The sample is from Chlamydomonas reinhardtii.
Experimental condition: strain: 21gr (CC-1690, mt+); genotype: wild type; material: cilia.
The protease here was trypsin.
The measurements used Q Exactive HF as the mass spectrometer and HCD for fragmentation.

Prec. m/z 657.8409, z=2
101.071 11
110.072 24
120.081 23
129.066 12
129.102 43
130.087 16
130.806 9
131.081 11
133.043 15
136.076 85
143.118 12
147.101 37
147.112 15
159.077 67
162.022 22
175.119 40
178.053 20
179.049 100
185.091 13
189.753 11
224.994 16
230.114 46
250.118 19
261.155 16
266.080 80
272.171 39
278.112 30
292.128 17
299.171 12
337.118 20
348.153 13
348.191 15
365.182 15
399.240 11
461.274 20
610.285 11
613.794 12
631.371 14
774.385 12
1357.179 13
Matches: {"TGAYYQAVLSNK": "high, 99%"}
Molecular formula: C59H91N15O19 | Calculated mass: 1313.6616 Da | Bonds covered: 7 of 11 | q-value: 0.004 | Protein match: Protein arginine N-methyltransferase domain-containing protein (CHLRE_12g558100v5, A8JGX5) | Residues: 47-58 | Measured neutral mass: 1313.667 Da | Order not shown by the fragments: T1-G2, Y4-Q6, A7-V8
Fragment matches: 101.071 (Imm-Q) | 129.102 (y_1-H2O) | 130.087 (y_1-NH3) | 131.081 (a_2) | 136.076 (Imm-Y) | 147.112 (y_1) | 159.077 (b_2) | 230.114 (b_3) | 261.155 (y_2) | 292.128 (internal GAY) | 299.171 (internal QAV) | 348.191 (y_3) | 461.274 (y_4) | 631.371 (y_6)